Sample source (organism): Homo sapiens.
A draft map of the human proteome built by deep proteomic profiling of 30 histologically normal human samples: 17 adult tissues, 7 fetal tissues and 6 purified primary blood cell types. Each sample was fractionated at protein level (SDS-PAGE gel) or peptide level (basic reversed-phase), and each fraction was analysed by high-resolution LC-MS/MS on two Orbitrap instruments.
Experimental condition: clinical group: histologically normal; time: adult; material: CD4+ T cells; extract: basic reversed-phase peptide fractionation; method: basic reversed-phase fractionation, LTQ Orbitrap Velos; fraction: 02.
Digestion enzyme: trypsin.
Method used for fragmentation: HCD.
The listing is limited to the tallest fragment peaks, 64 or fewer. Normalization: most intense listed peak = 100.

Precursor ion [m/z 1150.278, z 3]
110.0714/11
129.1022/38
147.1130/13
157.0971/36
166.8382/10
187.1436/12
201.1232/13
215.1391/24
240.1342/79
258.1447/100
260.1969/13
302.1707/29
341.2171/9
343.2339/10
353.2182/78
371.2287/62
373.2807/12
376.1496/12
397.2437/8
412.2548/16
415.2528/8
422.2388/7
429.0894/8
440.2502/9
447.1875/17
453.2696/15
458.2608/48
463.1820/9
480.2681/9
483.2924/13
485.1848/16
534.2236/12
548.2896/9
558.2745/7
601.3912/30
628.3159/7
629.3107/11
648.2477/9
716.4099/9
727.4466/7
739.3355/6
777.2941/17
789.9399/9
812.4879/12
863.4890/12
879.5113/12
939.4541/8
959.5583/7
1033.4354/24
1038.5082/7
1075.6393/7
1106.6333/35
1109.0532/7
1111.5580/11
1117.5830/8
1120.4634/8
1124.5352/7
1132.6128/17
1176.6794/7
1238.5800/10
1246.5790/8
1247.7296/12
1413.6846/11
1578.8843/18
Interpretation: (+43.01)-LTISPDYAYGATGHPGIIPPHATLVFDVELLK
Confidence in the match: 90%
Elemental formula: C161H246N38O46
Theoretical neutral mass: 3447.8078 Da
Matched intensity: 65%
Backbone bonds with an ion: 14 of 31
Neutral mass: 3447.812 Da
Order not fixed by the main ion series: P5-G10, A11-I18, P19-H21, L24-V25, F26-D27, V28-E29
Annotated peaks:
  110.0714 imm H
  129.1022 a1
  147.1130 y1
  157.0971 b1
  187.1436 y3++
  201.1232 int(IS)
  215.1391 int(TI)
  240.1342 b2-H2O
  258.1447 b2
  260.1969 y2
  302.1707 int(TIS)
  343.2339 a3
  353.2182 b3-H2O
  371.2287 b3
  373.2807 y3
  376.1496 int(PDY)
  440.2502 b4-H2O
  447.1875 int(PDYA)
  458.2608 b4
  463.1820 int(SPDY)
  601.3912 y5
  789.9399 y14++
  863.4890 y7
  1075.6393 y9
  1124.5352 b10
  1176.6794 y10
  1247.7296 y11
  1578.8843 y14